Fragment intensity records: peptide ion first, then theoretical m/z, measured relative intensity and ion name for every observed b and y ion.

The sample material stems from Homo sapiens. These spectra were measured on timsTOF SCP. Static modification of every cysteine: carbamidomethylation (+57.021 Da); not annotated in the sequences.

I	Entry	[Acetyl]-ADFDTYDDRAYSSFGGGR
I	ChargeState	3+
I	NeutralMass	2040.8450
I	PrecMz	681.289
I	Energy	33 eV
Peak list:
- 229.082,"51.3" [b2]
- 346.183,"34.0" [y4]
- 376.150,"60.9" [b3]
- 491.177,"34.6" [b4]
- 493.252,"53.9" [y5]
- 529.262,"59.6" [y10^2]
- 571.225,"5.8" [b9^2]
- 580.284,"63.5" [y6]
- 586.776,"74.4" [y11^2]
- 592.225,"82.7" [b5]
- 644.289,"69.9" [y12^2]
- 667.316,"94.2" [y7]
- 725.821,"84.6" [y13^2]
- 776.345,"55.1" [y14^2]
- 830.379,"100.0" [y8]
- 833.858,"94.2" [y15^2]
- 901.416,"50.6" [y9]
- 907.392,"68.6" [y16^2]
- 964.906,"60.9" [y17^2]
- 1212.480,"20.5" [b10]
$$$$

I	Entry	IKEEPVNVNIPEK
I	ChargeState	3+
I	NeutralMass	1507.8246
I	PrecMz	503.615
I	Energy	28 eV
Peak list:
- 348.700,"100.0" [b6^2]
- 373.208,"53.8" [y3]
- 407.227,"89.4" [y7^2]
- 486.292,"46.2" [y4]
- 500.271,"73.5" [b4]
- 597.324,"69.7" [b5]
- 600.335,"62.9" [y5]
- 696.393,"59.1" [b6]
- 699.404,"53.8" [y6]
- 810.436,"34.1" [b7]
- 813.446,"53.8" [y7]
- 1023.547,"15.9" [b9]
$$$$

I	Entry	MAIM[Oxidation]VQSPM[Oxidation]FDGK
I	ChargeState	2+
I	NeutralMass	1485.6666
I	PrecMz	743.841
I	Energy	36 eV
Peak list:
- 316.169,"72.9" [b3]
- 319.161,"100.0" [y3]
- 463.204,"97.7" [b4]
- 562.273,"80.6" [b5]
- 690.331,"47.3" [b6]
- 710.318,"69.0" [y6]
- 777.363,"40.3" [b7]
- 797.350,"85.3" [y7]
- 925.408,"40.3" [y8]
- 1021.452,"14.7" [b9]
- 1171.512,"55.8" [y10]
$$$$